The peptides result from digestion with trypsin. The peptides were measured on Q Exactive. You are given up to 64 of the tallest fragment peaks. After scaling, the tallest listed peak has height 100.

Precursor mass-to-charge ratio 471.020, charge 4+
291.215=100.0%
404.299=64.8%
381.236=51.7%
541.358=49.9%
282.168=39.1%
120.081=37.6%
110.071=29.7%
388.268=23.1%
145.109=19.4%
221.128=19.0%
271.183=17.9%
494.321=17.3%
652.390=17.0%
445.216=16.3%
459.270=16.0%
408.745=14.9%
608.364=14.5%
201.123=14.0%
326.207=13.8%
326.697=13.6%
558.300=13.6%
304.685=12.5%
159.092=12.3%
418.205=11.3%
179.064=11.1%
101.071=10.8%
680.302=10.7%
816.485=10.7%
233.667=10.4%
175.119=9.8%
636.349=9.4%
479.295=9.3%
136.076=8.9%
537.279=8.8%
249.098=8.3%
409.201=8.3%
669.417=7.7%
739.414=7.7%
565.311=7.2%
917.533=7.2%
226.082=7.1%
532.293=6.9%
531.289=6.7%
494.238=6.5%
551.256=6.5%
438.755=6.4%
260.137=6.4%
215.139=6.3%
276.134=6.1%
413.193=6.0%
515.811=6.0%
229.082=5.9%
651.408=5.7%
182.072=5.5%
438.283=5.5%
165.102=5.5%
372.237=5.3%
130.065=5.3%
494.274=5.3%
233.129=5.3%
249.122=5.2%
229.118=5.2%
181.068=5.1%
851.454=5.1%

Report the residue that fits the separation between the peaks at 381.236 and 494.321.
gap=113.085; residue=leucine or isoleucine (L/I); residue mass=113.084

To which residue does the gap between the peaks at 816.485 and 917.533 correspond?
The two peaks differ by 101.048; this matches threonine (T), residue mass 101.048.

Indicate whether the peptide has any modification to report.
Yes: an iTRAQ 4-plex tag on the N-terminus and an iTRAQ 4-plex tag on K13.

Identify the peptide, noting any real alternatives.
[iTRAQ4plex]-HVLNQDLTFQHIK[iTRAQ4plex]
P(correct): 99%

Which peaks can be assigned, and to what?
291.215 -> y1, 404.299 -> y2, 541.358 -> y3, 271.183 -> y3²⁺, 669.417 -> y4, 816.485 -> y5, 408.745 -> y5²⁺, 917.533 -> y6, 459.270 -> y6²⁺, 515.811 -> y7²⁺, 282.168 -> b1, 381.236 -> b2, 494.321 -> b3, 608.364 -> b4, 304.685 -> b4²⁺, 851.454 -> b6, 651.408 -> y4-H2O, 652.390 -> y4-NH3, 326.697 -> y4-NH3²⁺, 201.123 -> int DL-CO, 215.139 -> int LT, 221.128 -> int TF-CO, 229.118 -> int DL, 249.122 -> int TF, 276.134 -> int FQ, 413.193 -> int FQH, 101.071 -> imm. Q, 110.071 -> imm. H, 120.081 -> imm. F, 145.109 -> cleaved tag